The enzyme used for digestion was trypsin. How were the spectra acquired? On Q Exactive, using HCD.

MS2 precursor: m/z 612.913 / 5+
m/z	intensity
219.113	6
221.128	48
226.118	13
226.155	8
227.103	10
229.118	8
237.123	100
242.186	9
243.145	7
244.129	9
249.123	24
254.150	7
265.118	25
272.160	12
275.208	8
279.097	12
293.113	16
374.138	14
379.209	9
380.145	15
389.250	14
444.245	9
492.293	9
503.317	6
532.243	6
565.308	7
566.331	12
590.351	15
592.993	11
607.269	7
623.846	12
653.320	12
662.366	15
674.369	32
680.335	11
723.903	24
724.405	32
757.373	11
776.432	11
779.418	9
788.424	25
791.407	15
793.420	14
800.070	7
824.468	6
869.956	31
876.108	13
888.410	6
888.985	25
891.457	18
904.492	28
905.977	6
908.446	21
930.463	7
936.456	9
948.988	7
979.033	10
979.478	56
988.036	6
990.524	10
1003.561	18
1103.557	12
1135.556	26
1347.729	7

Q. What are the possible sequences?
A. VATYDLKPEM(+15.99)SAYEVTDKVLEC(+57.02)INKK
Probability correct: 0.99

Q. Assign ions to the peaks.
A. 674.369 -> y11 2+; 724.405 -> y12 2+ 13C; 869.956 -> y14 2+; 904.492 -> y7; 788.424 -> y13 2+; 723.903 -> y12 2+; 1003.561 -> y8; 662.366 -> y5; 380.145 -> int. TYD; 791.407 -> y6; 389.250 -> y3; 374.138 -> int. PEM(+15.99); 876.108 -> y22 3+; 272.160 -> b3; 566.331 -> y9 2+; 623.846 -> y10 2+; 757.373 -> b20 3+; 779.418 -> y13-H2O 2+; 444.245 -> int. VTDK; 275.208 -> y2; 930.463 -> y23 3+; 948.988 -> y16 2+; 254.150 -> b3-H2O; 1347.729 -> y11; 800.070 -> y20 3+; 532.243 -> b5-H2O

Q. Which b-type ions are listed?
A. b3 and b20.

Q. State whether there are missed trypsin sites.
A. 2 found, after K18 and K25.

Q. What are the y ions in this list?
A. y2, y3, y5, y6, y7, y8, y9, y10, y11, y12, y13, y14, y16, y20, y22 and y23.

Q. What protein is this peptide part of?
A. 2,3-bisphosphoglycerate-independent phosphoglycerate mutase (gpmI, A3DBQ2, Acetivibrio thermocellus), residues 364 to 389.